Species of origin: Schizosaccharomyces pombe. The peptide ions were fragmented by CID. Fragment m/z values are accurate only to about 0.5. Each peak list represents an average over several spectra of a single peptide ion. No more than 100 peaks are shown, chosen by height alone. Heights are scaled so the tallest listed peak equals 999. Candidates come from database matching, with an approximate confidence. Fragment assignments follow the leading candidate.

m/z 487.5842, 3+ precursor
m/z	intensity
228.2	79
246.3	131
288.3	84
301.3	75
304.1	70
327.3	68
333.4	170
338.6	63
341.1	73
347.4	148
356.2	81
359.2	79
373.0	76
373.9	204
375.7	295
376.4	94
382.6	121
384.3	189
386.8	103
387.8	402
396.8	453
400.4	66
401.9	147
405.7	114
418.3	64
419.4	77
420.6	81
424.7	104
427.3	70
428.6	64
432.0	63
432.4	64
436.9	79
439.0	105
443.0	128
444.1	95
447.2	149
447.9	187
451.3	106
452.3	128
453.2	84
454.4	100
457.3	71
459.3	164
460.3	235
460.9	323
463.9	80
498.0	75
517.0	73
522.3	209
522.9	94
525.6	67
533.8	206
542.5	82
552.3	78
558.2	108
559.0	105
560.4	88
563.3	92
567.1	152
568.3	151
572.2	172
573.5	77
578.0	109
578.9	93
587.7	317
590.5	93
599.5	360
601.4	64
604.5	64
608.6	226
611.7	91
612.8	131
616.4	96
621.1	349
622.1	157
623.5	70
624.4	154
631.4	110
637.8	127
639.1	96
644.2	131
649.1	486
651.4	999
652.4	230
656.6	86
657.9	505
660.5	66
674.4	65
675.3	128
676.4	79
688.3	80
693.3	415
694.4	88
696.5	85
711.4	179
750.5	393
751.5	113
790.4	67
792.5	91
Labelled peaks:
y2 246.3
y3 359.2
y4 522.3
y5 651.4
y6 750.5
y7(2+) 419.4
y8(2+) 447.9
b4 452.3
b6 624.4
b7 711.4
b7(2+) 356.2
b8(2+) 405.7
b11(2+) 608.6
b12(2+) 657.9
y2-H2O 228.2
b8-H2O(2+) 396.8
b11-H2O(2+) 599.5
b12-H2O(2+) 649.1
y5 iso1 652.4
y6 iso1 751.5
Top hit: HLNSDGSVEYLVK
Chance of being right: 99%
Lower-ranked matches: none close
Chemical formula: C64H101N17O22
Theoretical neutral mass: 1459.7307 Da
Cleavages seen: 9 of 12
Protein's organism: Schizosaccharomyces pombe
Stretches of unproven order: H1-S4